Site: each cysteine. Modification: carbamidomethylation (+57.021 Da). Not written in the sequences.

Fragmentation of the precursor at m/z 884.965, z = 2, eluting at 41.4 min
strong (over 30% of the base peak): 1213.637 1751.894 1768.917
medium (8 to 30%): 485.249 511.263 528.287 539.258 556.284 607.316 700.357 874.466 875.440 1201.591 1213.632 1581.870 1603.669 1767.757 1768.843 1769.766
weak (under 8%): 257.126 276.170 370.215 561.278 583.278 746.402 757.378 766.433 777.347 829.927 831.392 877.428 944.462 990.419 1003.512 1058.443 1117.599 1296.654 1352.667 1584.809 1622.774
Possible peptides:
* LAANWPLEQDELLTR (99%)
Molecular formula: C79H125N21O25 | Matched intensity: 54% | Backbone bonds with an ion: 8 of 14 | Taxon: Escherichia coli | Measured neutral mass: 1767.915 Da | Residues the ladder does not order: L1-A2, P6-L7, D10-L13, T14-R15
Ions assigned: 1213.637: y_10; 1768.917: p; 556.284: b_5; 539.258: b_5-17; 511.263: int(NWPL); 700.357: y_11^2; 874.466: y_7; 607.316: y_10^2; 746.402: y_6; 257.126: int(AAN); 1584.809: y_13; 1003.512: y_8; 757.378: y_12^2; 370.215: b_4; 766.433: b_7; 276.170: y_2

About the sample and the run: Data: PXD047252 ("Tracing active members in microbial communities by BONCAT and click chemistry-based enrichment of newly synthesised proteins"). Species in the dataset: Saccharomyces cerevisiae and Escherichia coli str. K-12 substr. W3110. Conditions of this sample: extract: newly synthesised protein eluate (amino acid-blocked streptavidin beads). Cleaved with trypsin. Spectra were acquired on Bruker Daltonics timsTOF series.